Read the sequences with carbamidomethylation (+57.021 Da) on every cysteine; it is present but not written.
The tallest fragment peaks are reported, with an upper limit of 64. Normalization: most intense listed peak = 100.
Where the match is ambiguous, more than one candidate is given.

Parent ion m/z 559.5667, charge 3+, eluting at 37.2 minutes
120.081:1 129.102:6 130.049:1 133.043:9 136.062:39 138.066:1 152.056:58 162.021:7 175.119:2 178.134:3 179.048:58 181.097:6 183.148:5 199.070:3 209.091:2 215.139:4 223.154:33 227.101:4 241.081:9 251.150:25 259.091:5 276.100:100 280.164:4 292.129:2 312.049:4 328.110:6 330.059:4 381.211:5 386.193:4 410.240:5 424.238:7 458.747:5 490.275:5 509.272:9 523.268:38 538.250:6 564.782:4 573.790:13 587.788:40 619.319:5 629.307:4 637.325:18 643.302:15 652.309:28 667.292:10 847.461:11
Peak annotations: y1 179.05 | y2 276.10 | b2 251.15 | b5 637.33 | b7 847.46 | b7++ 424.24 | b4-H2O 490.28 | b5-H2O 619.32 | b8-H3PO4++ 458.75 | b9-H3PO4++ 523.27 | b10-H3PO4++ 587.79 | b11-H3PO4++ 652.31 | a2 223.15 | internal-EP-H2O 209.09 | internal-EP 227.10 | internal-EE-H2O 241.08 | internal-EE 259.09 | immonium C(cam) 133.04
Putative IDs:
* HIKEEPLS[Phospho]EEEPC - 99%
PTMs: phosphorylation on S8 | Monoisotopic mass: 1675.6801 Da | Error: -1.1 ppm | Matched intensity: 63% | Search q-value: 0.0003 | From protein: Nucleolar protein 58 (NOP58, Q9Y2X3) | Residues: 495-507 | Measured neutral mass: 1675.678 Da | Termini: one end was not made by the enzyme

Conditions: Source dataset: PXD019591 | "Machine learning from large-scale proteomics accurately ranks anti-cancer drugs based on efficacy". Material from Homo sapiens was analysed. Proteomic and phosphoproteomic profiling of a panel of AML, esophageal and hepatocellular carcinoma cell lines, each grown in three independent cultures, to train a machine learning model that ranks anti-cancer drugs by efficacy. Runs are basal profiles without drug treatment. Sample conditions: material: cancer cell line. Proteolysis was carried out with trypsin. MS instrument: Q Exactive Plus.